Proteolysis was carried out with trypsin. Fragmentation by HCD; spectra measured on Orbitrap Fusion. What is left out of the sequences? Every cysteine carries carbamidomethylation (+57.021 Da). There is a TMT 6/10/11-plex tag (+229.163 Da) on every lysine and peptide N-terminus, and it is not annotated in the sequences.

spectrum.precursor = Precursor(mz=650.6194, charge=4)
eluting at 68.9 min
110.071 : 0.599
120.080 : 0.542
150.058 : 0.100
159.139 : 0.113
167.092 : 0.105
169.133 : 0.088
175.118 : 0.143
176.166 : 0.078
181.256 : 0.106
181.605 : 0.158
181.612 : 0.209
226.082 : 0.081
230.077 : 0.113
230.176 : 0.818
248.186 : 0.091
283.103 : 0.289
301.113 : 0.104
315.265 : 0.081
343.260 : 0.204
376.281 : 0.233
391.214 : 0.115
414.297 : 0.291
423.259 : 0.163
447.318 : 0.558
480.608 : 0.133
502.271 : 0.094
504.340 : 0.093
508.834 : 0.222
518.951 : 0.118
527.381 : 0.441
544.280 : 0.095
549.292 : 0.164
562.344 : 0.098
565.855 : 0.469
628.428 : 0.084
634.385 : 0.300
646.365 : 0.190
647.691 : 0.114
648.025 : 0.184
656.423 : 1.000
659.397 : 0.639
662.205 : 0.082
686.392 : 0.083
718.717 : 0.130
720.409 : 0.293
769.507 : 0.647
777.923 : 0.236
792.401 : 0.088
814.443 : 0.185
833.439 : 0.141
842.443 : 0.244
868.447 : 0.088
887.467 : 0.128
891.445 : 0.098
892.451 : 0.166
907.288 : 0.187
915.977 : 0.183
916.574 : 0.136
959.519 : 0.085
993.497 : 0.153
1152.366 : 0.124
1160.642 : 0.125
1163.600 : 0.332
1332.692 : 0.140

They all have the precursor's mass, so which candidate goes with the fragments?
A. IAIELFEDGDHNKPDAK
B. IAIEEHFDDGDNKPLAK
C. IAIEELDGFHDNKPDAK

(A)
Matched fragment ions of the b and y series: 24 for A, 6 for B and 12 for C.

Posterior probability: 99%
Annotation:
m/z 376.281: y1
m/z 447.318: y2
m/z 562.344: y3
m/z 659.397: y4
m/z 508.834: y5^2
m/z 565.855: y6^2
m/z 634.385: y7^2
m/z 423.259: y7^3
m/z 720.409: y9^2
m/z 480.608: y9^3
m/z 777.923: y10^2
m/z 518.951: y10^3
m/z 842.443: y11^2
m/z 915.977: y12^2
m/z 343.260: b1
m/z 414.297: b2
m/z 527.381: b3
m/z 656.423: b4
m/z 769.507: b5
m/z 916.574: b6
m/z 1160.642: b8
m/z 1332.692: b10
m/z 792.401: b12^2
m/z 647.691: b13^3
m/z 833.439: y11-H2O^2
m/z 315.265: a1
m/z 628.428: a4
m/z 646.365: p-NH3^4
m/z 110.071: imm H
m/z 120.080: imm F
m/z 648.025: b13^3 13C